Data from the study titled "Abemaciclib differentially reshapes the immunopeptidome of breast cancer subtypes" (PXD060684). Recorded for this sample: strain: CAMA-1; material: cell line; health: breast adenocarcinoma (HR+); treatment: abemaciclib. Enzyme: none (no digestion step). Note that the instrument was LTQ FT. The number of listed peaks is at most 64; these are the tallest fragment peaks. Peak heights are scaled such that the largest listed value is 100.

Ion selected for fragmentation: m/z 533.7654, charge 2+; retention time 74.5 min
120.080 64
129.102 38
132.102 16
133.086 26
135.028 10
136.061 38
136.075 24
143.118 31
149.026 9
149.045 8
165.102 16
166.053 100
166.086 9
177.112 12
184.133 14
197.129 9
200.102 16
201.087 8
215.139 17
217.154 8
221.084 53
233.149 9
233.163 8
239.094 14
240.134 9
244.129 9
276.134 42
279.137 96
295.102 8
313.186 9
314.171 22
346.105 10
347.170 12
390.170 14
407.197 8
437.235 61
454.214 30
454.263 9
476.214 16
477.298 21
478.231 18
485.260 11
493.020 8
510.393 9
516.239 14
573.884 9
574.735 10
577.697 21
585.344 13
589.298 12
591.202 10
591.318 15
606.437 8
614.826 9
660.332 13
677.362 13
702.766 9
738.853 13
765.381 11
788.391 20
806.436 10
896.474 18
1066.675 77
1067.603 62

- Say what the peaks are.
  y1 166.053
y2 279.137
y3 407.197
y4 478.231
y5 591.318
b2 276.134
b3 347.170
b4 476.214
b5 589.298
b6 660.332
b7 788.391
y2-CH4SO 215.139
y3-NH3 390.170
internal-IAQ 313.186
internal-AEI 314.171
imm F 120.080

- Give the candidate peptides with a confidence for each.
  1. FQAEIAQLM[Oxidation], 99%

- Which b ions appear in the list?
  b2, b3, b4, b5, b6 and b7.

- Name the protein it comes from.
  Heat shock protein HSP 90-alpha A2 (HSP90AA2P, Q14568), residues 22 to 30 (shared; other genes: 3).

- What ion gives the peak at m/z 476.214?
  At m/z 476.214 the ion is b4, which denotes the first 4 residues (FQAE), charge 1+.